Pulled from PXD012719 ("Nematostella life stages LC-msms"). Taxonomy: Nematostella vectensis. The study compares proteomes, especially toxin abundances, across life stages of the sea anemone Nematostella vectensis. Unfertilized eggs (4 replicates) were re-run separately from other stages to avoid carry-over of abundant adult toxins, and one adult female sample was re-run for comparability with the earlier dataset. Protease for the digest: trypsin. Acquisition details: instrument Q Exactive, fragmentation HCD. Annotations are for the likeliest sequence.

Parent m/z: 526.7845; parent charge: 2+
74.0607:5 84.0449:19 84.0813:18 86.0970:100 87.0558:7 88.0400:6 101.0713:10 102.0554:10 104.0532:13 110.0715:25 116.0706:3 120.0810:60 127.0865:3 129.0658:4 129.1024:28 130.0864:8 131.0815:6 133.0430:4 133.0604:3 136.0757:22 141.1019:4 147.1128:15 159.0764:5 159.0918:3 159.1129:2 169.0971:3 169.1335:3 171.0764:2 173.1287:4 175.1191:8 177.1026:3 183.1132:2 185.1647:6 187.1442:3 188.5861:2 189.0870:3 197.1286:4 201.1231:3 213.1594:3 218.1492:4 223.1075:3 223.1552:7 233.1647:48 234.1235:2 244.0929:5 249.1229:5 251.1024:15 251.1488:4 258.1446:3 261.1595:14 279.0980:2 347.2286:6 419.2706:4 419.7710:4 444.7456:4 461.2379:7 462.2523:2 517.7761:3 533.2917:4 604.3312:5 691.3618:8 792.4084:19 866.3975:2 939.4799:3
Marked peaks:
mz,ion
147.11,y1
347.23,y3
462.25,y4
533.29,y5
604.33,y6
691.36,y7
792.41,y8
939.48,y9
261.16,b2
129.10,y1-H2O
130.09,y1-NH3
258.14,y5-H2O^2
461.24,y9-H2O^2
233.16,a2
517.78,precursor-H2O^2
131.08,internal SA-CO
159.08,internal SA
171.08,internal TS-H2O
173.13,internal SL-CO
183.11,internal SL-H2O
189.09,internal TS
201.12,internal SL
249.12,internal FT
74.06,imm. T
84.08,imm. K-NH3
86.10,imm. L/I
88.04,imm. D
120.08,imm. F
First choice: LFTSAADSLK (0.99)
Modified residues: none | Elemental formula: C47H77N11O16 | Matched intensity: 64% | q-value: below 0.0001 | Species: Nematostella vectensis | Measured neutral mass: 1051.554 Da | Stretches of unproven order: S8-L9